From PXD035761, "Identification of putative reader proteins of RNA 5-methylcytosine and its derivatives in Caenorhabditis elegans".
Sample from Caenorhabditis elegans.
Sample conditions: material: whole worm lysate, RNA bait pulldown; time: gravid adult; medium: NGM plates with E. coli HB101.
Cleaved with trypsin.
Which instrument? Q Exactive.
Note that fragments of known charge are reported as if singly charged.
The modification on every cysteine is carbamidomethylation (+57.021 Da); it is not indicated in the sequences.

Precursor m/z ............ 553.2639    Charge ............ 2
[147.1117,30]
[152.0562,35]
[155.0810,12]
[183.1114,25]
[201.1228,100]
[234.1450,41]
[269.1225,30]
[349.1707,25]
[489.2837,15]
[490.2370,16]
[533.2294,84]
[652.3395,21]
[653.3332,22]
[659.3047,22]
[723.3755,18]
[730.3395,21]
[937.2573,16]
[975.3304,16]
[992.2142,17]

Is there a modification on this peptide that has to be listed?
No reportable modification.

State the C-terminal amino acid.
K (lysine).

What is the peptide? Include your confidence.
EVFAYFDSK, probability 0.99

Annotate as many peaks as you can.
147.1117 = y(1) | 201.1228 = a(2) | 234.1450 = y(2) | 349.1707 = y(3) | 659.3047 = y(5) | 730.3395 = y(6)

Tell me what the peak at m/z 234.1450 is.
At m/z 234.1450: y(2), corresponding to the last 2 residues (SK), charge 1+.

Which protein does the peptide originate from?
Myosin-2 essential light chain (mlc-5, Q9XVI9), residues 9 to 17.

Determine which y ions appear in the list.
y1, y2, y3, y5 and y6.